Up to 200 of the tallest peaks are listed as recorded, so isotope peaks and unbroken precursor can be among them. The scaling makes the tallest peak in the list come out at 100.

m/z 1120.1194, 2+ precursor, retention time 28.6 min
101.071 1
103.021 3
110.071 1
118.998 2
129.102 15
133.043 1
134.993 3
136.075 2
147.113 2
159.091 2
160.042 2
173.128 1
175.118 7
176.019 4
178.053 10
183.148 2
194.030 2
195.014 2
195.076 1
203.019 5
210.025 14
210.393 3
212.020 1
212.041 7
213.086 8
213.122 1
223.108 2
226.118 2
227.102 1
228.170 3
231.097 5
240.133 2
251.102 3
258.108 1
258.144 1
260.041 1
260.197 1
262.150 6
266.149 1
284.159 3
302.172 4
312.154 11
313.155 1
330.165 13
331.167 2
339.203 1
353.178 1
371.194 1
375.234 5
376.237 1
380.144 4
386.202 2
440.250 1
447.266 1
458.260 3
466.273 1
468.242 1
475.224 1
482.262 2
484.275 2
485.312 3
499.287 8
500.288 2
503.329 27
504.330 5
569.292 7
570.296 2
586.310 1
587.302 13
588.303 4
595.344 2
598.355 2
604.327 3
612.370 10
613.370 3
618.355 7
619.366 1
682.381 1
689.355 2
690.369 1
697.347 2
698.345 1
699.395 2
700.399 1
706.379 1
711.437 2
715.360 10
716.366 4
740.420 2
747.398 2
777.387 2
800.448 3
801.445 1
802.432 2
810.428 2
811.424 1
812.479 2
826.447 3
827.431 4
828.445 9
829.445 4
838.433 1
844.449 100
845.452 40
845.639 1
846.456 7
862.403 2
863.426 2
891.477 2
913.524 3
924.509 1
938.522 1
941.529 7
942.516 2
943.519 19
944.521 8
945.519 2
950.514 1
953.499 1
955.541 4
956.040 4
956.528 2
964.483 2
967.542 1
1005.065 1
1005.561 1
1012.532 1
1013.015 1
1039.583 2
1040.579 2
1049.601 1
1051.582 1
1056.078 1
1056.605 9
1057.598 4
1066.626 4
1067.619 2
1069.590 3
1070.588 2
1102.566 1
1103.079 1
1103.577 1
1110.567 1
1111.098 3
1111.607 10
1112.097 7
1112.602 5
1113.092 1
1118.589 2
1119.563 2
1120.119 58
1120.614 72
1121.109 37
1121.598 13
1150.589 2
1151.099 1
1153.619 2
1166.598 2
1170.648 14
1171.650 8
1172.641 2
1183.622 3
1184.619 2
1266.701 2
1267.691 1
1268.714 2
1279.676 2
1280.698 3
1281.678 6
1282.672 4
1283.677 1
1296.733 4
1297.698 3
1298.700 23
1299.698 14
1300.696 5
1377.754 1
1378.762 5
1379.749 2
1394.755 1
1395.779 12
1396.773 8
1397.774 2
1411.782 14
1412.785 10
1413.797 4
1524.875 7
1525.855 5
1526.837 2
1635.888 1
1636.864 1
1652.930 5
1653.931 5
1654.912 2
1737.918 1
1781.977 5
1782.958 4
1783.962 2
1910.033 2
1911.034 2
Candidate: (ac)-STVKEQLIQNLVPEDKLSR, probability 99%
Molecular formula: C97H167N27O33
Explained intensity: 74%
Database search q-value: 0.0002
Protein's organism: Mus musculus
Observed mass: 2238.224 Da
Residues the ladder does not order: S1-T2
Peak labels: Q immonium 101.071, y_1 175.118, b_2-H2O 213.086, PE internal 227.102, VK internal 228.170, b_2 231.097, KE-H2O internal 240.133, EQ internal 258.108, KE internal 258.144, y_2 262.150, a_3 302.172, b_3-H2O 312.154, b_3-H2O M+1 313.155, b_3 330.165, b_3 M+1 331.167, EQL-H2O internal 353.178, EQL internal 371.194, y_3 375.234, y_3 M+1 376.237, KEQ internal 386.202, b_4-H2O 440.250, b_4 458.260, EQLI internal 484.275, KEQL internal 499.287, KEQL internal M+1 500.288, y_4 503.329, y_4 M+1 504.330, b_5-H2O 569.292, b_5-H2O M+1 570.296, b_5 587.302, b_5 M+1 588.303, y_5 618.355, b_6-H2O 697.347, b_6-H2O M+1 698.345, b_6 715.360, b_6 M+1 716.366, y_6 747.398, a_7 800.448, a_7 M+1 801.445, b_14-H2O++ 802.432, b_7-H2O 810.428, y_7-H2O 826.447, y_7-NH3 827.431, b_7 828.445, b_7 M+1 829.445, y_7 844.449, y_7 M+1 845.452, y_7 M+2 846.456, b_8-NH3 924.509, b_8 941.529, y_8 943.519, y_8 M+1 944.521, y_8 M+2 945.519, y_16++ 955.541, y_16++ M+1 956.040, y_17++ 1005.065, y_17++ M+1 1005.561, y_9-NH3 1039.583, y_9-NH3 M+1 1040.579, b_9-H2O 1051.582, y_9 1056.605, b_9 1069.590, b_9 M+1 1070.588, precursor-NH3++ 1111.607, precursor++ 1120.119, precursor++ M+1 1120.614, precursor++ M+2 1121.109, y_10-NH3 1153.619, b_10-NH3 1166.598, y_10 1170.648, y_10 M+1 1171.650, b_10 1183.622, b_10 M+1 1184.619, b_11-NH3 1279.676, y_11-H2O 1280.698, y_11-NH3 1281.678, y_11-NH3 M+1 1282.672, y_11-NH3 M+2 1283.677, y_11 1298.700, y_11 M+1 1299.698, y_11 M+2 1300.696, b_12-NH3 1378.762, y_12-NH3 1394.755, b_12 1395.779, b_12 M+1 1396.773, b_12 M+2 1397.774, y_12 1411.782, y_12 M+1 1412.785, y_12 M+2 1413.797, y_13 1524.875, y_14-NH3 1635.888, y_14 1652.930, y_14 M+1 1653.931, y_15 1781.977

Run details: Derived from Mus musculus. The study asks what the late chromatoid body does in elongating mouse spermatids, by identifying proteins that interact with its marker kinase TSSK2. TSSK2 complexes were immunoprecipitated from adult mouse testis lysate in two replicates and compared with a control mouse IgG immunoprecipitation by LC-MS/MS. Sample conditions: strain: C57BL/6; material: testis lysate; treatment: anti-TSSK2 immunoprecipitation; extract: co-immunoprecipitation on Protein G beads. For digestion, trypsin was used. Instrument: Q Exactive HF, HCD.